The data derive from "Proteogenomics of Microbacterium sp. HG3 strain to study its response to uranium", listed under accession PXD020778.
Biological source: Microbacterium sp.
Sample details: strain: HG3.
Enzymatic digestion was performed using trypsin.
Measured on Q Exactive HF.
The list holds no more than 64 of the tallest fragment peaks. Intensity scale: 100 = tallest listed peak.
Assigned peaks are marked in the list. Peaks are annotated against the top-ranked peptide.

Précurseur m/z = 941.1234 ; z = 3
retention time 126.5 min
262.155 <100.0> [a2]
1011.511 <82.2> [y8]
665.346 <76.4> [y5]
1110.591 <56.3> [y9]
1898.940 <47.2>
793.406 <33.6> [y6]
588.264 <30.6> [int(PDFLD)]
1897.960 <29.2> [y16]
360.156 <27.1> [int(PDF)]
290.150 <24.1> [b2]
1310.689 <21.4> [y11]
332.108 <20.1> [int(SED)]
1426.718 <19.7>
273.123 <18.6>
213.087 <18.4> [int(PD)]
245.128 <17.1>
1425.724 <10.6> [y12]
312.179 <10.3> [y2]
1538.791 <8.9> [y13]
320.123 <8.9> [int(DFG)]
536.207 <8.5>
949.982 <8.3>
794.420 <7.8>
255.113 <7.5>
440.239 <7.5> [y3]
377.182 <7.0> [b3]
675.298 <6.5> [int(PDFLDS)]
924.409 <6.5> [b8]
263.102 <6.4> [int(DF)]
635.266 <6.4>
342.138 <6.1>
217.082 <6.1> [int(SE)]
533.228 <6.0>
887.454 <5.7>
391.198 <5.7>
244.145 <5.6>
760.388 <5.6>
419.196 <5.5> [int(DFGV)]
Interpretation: W(kyn)VSEDFGVPDFLDSLVAFQPQQHR
Conf.: 0.90
Theoretical neutral mass: 2820.3507 Da
Error: -0.8 ppm
Matched intensity: 77%
Bond coverage: 12 of 23